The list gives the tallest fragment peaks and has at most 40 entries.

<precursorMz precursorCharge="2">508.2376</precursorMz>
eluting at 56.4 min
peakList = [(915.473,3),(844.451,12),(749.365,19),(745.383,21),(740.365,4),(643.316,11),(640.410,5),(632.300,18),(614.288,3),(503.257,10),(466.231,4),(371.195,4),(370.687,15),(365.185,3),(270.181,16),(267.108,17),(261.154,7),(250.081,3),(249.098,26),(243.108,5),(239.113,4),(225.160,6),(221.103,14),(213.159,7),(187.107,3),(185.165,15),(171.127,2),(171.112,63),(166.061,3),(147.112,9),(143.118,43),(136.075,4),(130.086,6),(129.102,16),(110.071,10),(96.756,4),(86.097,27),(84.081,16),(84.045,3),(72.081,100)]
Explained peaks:
| m/z | ion |
|---|---|
| 249.098 | b2-H2O |
| 749.365 | y6 |
| 267.108 | b2 |
| 129.102 | y1-H2O |
| 84.081 | imm. K-NH3 |
| 110.071 | imm. H |
| 147.112 | y1 |
| 130.086 | y1-NH3 |
| 466.231 | y4 |
| 239.113 | a2 |
| 84.045 | imm. E-H2O |
| 365.185 | y3 |
Leading candidate: EHPWTSMK (99%)
PTMs: none | Molecular formula: C45H66N12O13S | Precursor error: +1.3 ppm | Explained intensity: 24% | Bonds covered: 4 of 7 | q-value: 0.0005 | Observed mass: 1014.461 Da | Residues whose order the peaks leave open: E1-H2, P3-W4, S6-M7
Further peaks fit a co-eluting peptide: VAVLENQNK (2+, m/z 507.78): b2 171.112, y2 261.154, b3 270.181, y4 503.257, y5 632.300, y6 745.383, y7 844.451

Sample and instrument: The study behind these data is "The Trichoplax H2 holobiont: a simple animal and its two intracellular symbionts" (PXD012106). Species: Trichoplax sp. H2. The sample: material: whole animals. The protease here was trypsin. Data were collected with HCD fragmentation on Q Exactive.